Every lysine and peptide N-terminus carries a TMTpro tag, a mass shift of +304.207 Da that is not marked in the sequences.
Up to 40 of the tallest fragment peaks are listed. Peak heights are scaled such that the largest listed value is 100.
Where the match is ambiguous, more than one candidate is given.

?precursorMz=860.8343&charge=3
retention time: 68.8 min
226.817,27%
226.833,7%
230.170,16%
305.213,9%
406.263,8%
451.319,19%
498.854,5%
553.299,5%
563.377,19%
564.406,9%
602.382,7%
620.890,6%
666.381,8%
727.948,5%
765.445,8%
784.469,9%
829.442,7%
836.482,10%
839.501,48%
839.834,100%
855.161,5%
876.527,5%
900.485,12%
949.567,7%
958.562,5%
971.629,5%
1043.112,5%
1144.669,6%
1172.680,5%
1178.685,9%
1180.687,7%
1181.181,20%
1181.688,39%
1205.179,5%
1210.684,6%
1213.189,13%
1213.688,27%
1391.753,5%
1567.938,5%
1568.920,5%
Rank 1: TM(+15.99)LYAINGGVDEKLK
Confidence: 0.99
Modified residues: oxidation on M2
Chemical formula: C97[13C]21H197N21[15N]6O33S
Calculated mass: 2579.4814 Da
Mass error: -0.1 ppm
Cleavages seen: 11 of 14
Order taken from the database: N7-V10
Annotation: y1 = 451.32 | y2 = 564.41 | y3++ = 498.85 | y4++ = 563.38 | y5++ = 620.89 | y9 = 1567.94 | y9++ = 784.47 | y11++ = 876.53 | b1 = 406.26 | b2 = 553.30 | b3 = 666.38 | b4 = 829.44 | b5 = 900.49 | b3-CH4SO = 602.38 | b4-CH4SO = 765.45 | b5-CH4SO = 836.48 | b6-CH4SO = 949.57 | b11-CH4SO = 1391.75 | p-CH4SO+++ = 839.50 | p-NH3+++ = 855.16 | intact tag = 305.21 | p-CH4SO+++ 13C = 839.83

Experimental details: Proteolysis was carried out with trypsin. The instrument in this experiment was Orbitrap Fusion Lumos.